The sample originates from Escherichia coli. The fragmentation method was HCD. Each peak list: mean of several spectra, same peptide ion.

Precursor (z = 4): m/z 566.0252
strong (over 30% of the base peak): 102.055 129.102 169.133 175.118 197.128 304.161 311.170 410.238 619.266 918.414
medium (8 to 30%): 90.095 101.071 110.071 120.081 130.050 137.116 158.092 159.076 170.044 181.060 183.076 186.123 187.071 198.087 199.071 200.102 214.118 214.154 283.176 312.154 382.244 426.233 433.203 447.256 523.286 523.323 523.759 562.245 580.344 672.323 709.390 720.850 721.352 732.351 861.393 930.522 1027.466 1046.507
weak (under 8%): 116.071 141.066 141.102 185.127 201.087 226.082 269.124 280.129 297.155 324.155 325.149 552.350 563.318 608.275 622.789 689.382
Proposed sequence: IMNVLGEPVDM[Oxidation]KGEIGEEER - 45%; or IM[Oxidation]NVLGEPVDMKGEIGEEER - 40%
Positional isomers that this scan does not fully resolve.
Protein's organism: Escherichia coli
Marked peaks for the first candidate: immonium E 102.055; y1-NH3 158.092; y1 175.118; y2 304.161; int PVD 312.154; y3 433.203; y9++ 523.759; y4 562.245; y5 619.266; y6 732.351; y7 861.393; y8 918.414; y9 1046.507